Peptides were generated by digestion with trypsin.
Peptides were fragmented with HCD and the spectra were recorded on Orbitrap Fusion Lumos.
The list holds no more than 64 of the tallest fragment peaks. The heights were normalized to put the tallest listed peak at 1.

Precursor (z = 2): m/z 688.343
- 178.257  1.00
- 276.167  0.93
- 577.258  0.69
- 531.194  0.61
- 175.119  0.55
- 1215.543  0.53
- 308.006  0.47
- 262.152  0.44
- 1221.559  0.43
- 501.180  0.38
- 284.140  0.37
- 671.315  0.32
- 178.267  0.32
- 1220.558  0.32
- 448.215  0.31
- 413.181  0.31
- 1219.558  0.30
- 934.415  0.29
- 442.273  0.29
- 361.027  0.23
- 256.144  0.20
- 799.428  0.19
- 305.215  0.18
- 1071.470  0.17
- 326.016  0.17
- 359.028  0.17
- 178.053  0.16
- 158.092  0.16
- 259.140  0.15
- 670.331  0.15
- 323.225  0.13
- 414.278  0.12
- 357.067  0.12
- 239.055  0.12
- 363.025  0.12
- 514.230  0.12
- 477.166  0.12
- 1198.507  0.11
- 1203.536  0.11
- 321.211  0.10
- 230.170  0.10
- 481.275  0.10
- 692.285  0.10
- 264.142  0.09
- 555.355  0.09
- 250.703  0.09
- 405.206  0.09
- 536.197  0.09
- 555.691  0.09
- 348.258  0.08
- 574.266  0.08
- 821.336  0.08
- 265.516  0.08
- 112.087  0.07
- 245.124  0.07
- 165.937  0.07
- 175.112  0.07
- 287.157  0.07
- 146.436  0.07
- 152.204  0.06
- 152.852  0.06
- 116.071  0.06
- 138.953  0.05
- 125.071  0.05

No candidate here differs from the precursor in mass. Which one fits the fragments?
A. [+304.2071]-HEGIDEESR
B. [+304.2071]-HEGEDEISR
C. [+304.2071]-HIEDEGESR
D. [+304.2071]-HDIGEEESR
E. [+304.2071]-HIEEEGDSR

Selected: C, [+304.2071]-HIEDEGESR.

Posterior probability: 99%
Explained peaks: 112.087 imm. R-NH3; 158.092 y1-NH3; 175.119 y1; 245.124 y2-NH3; 262.152 y2; 305.215 cleaved tag; 414.278 a1; 442.273 b1; 448.215 y4; 555.355 b2; 577.258 y5; 692.285 y6; 799.428 b4; 821.336 y7; 934.415 y8